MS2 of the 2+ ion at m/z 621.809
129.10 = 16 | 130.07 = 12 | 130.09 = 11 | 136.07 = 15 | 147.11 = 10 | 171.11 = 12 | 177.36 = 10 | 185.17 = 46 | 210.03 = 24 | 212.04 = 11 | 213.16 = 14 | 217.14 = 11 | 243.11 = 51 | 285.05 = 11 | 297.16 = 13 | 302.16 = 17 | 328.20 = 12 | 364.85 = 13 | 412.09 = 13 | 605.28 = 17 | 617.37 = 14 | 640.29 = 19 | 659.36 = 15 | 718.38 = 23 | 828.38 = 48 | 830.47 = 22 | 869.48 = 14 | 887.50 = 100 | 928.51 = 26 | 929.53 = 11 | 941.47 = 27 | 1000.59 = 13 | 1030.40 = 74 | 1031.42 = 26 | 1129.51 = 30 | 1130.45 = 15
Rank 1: LGMLSTYDQSK
Assignment confidence: 99%
Modifications: none | Intensity explained: 25% | Bonds covered: 6 of 10 | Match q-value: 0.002 | Measured neutral mass: 1241.603 Da | Residues whose order the peaks leave open: S5-T6, Y7-S10
Labelled peaks: 147.11 y1, 640.29 y5, 828.38 y7, 941.47 y8, 1129.51 y10, 171.11 b2, 302.16 b3, 129.10 y1-H2O, 130.09 y1-NH3, 136.07 Y immonium

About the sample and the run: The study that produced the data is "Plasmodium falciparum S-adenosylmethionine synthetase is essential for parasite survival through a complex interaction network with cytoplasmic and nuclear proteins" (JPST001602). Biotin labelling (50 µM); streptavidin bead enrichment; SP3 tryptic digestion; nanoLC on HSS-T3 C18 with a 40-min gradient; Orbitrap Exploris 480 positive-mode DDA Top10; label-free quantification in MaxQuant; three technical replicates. Proteins were digested with trypsin. Fragmentation type: HCD.